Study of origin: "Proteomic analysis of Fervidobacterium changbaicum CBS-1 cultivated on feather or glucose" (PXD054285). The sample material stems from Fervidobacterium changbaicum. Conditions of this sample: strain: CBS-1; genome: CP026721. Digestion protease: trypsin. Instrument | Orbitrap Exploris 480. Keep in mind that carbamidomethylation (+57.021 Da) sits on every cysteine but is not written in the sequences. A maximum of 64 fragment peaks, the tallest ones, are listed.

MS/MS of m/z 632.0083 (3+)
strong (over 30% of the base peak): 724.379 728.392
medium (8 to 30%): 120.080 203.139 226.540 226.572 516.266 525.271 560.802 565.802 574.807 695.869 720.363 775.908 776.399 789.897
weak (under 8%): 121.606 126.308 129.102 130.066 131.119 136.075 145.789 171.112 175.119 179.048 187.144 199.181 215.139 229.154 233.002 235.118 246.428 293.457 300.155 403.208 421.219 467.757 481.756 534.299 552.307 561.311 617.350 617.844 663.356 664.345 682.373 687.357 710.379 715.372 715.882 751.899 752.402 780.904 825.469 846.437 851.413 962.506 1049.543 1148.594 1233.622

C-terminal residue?
Alanine (A)

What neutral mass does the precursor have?
The expression (m/z − 1.00728) × 3 evaluates to 1893.003 Da.

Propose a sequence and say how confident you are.
TLLERDPHSVLEGMIIA
Match probability: 0.99

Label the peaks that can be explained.
724.379 -> b13^2+, 728.392 -> b6, 574.807 -> b10^2+, 203.139 -> y2, 525.271 -> b9^2+, 565.802 -> b10-H2O^2+, 695.869 -> b12^2+, 789.897 -> b14^2+, 516.266 -> b9-H2O^2+, 187.144 -> a2, 962.506 -> b8, 715.372 -> b13-H2O^2+, 481.756 -> b8^2+, 215.139 -> b2, 1148.594 -> b10, 300.155 -> internal-LEG, 1049.543 -> b9, 235.118 -> internal-PH, 710.379 -> b6-H2O, 687.357 -> b12-NH3^2+, 534.299 -> internal-PHSVL, 846.437 -> b15^2+, 780.904 -> b14-H2O^2+, 421.219 -> internal-PHSV

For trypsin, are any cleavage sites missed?
The sequence shows 1: after R5.

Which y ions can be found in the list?
y2.

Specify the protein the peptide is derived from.
4Fe-4S dicluster domain-containing protein (CBS1_01715, A0ABX5QUE9), residues 234 to 250.